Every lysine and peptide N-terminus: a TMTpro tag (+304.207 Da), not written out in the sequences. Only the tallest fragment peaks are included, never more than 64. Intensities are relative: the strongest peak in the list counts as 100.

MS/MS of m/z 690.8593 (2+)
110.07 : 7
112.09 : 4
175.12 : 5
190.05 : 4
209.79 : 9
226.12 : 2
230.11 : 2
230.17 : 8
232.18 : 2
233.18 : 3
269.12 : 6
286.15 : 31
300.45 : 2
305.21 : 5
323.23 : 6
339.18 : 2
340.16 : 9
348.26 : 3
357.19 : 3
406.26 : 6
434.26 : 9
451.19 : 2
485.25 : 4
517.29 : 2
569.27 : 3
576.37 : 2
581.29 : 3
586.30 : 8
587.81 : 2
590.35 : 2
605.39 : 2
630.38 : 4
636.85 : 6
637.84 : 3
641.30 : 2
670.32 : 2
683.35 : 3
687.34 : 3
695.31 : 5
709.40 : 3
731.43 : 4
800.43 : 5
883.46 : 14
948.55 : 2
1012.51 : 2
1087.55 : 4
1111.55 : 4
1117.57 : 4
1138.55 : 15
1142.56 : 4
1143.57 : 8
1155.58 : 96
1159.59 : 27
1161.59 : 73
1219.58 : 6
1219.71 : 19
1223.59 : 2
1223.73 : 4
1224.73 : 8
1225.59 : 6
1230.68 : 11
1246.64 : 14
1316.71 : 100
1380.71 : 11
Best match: EM[Oxidation]LTTQAE[Dehydrated]R (confidence 90%)
Explained intensity: 23%
Organism: Homo sapiens
Observed mass: 1379.704 Da
Fragment matches: [(112.09, "immonium R-NH3"), (175.12, "y1"), (269.12, "y2-NH3"), (286.15, "y2"), (305.21, "whole tag"), (339.18, "y3-H2O"), (340.16, "y3-NH3"), (357.19, "y3"), (406.26, "a1"), (434.26, "b1"), (485.25, "y4"), (517.29, "b2-CH4SO"), (569.27, "y5-NH3"), (581.29, "b2"), (586.30, "y5"), (630.38, "b3-CH4SO"), (670.32, "y6-NH3"), (687.34, "y6"), (731.43, "b4-CH4SO"), (800.43, "y7"), (883.46, "y8-CH4SO"), (1380.71, "precursor")]

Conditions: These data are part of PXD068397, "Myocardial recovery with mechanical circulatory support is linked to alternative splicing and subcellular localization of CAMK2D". Organism(s): Homo sapiens. Digestion: trypsin. Instrument = Q Exactive HF-X. These are deconvoluted peaks, so an ion of higher charge, the precursor included, can appear at its 1+ m/z.